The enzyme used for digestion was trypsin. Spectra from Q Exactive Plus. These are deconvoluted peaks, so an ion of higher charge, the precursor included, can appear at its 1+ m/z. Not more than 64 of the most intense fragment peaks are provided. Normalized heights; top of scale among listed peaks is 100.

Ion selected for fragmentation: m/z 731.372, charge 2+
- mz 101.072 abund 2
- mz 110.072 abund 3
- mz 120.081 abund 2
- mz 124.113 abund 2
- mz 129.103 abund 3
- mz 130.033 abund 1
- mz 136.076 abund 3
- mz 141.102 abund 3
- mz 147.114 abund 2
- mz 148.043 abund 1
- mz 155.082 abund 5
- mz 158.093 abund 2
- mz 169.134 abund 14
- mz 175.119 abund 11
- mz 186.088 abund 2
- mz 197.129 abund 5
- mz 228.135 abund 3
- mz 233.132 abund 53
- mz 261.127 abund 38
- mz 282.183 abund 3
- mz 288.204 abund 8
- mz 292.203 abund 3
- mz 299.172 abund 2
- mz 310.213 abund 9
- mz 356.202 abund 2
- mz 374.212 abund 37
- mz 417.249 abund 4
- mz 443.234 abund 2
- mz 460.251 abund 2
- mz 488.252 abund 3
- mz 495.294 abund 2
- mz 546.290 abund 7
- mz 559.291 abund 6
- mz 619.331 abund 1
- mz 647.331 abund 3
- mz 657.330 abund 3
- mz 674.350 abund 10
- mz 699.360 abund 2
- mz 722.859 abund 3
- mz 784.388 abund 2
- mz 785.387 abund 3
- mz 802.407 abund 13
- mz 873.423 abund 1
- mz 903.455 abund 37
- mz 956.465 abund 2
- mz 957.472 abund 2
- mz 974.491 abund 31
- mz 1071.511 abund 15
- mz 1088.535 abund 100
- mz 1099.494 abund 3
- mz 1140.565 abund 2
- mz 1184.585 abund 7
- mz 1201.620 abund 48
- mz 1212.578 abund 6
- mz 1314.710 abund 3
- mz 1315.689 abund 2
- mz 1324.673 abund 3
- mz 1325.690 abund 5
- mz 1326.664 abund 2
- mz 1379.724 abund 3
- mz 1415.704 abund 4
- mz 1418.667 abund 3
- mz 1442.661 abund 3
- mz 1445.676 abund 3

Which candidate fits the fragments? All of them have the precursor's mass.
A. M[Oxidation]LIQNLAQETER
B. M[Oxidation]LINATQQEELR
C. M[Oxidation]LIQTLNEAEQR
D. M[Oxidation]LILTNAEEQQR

(B)

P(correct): 99%
Fragment ions:
101.072,Q immonium
158.093,y1-NH3
175.119,y1
186.088,internal-NA
197.129,b2-CH4SO
228.135,internal-IN
233.132,a2
261.127,b2
288.204,y2
299.172,internal-INA
310.213,b3-CH4SO
356.202,b3-H2O
374.212,b3
417.249,y3
488.252,b4
495.294,b5-CH4SO
546.290,y4
559.291,b5
674.350,y5
722.859,precursor-NH3 2+
785.387,y6-NH3
802.407,y6
903.455,y7
957.472,y8-NH3
974.491,y8
1071.511,y9-NH3
1088.535,y9
1184.585,y10-NH3
1201.620,y10
1314.710,y11